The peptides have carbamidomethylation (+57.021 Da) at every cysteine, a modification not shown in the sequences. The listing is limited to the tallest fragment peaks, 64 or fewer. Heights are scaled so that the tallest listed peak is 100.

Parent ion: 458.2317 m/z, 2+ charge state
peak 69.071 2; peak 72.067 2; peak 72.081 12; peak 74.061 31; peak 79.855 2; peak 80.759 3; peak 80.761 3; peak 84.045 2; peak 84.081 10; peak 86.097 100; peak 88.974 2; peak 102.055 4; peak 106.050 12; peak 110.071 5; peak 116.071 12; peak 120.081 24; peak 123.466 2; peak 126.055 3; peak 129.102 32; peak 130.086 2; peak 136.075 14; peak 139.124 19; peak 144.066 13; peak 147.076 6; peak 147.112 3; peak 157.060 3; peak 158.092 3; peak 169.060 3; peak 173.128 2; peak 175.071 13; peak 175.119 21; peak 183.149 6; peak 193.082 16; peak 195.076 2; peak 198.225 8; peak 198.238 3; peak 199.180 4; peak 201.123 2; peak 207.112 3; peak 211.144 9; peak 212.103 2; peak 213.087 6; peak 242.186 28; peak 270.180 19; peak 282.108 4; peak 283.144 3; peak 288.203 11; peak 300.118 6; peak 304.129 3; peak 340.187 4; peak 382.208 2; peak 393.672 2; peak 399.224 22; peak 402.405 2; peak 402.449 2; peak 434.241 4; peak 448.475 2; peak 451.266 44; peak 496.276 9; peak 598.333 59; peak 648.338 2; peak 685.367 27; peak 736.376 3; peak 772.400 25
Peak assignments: y1 +R at 175.119 | y2 +L at 288.203 | y3 +Y at 451.266 | y4 +F at 598.333 | y5 +S at 685.367 | y6 +S at 772.400 | b1 +(+42.01)-T at 144.066 | y1-NH3 at 158.092 | y3-NH3 at 434.241 | b2-H2O at 213.087 | b3-H2O at 300.118 | a1 at 116.071 | int. SS-CO at 147.076 | int. SS-H2O at 157.060 | int. SS at 175.071 | imm. T at 74.061 | imm. L/I at 86.097 | imm. F at 120.081 | imm. Y at 136.075
Candidate: (+42.01)-TSSFYLR
Assignment confidence: 0.99
Chemical formula: C42H62N10O13
Monoisotopic mass: 914.4498 Da
Precursor mass error: -1.0 ppm
Share of listed intensity explained: 60%
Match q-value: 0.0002
Source protein: Mago nashi protein homolog (C4QPK6)
Taxon: Schistosoma mansoni
Observed mass: 914.449 Da

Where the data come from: Source organism: Schistosoma mansoni. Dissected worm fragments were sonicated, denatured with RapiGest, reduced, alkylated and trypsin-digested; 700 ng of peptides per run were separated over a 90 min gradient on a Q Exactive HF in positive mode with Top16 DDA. Sample conditions: material: esophageal fragment of adult worm; time: adult, 45 days after mouse infection. The proteins were cleaved with trypsin. Spectra were acquired on Q Exactive HF.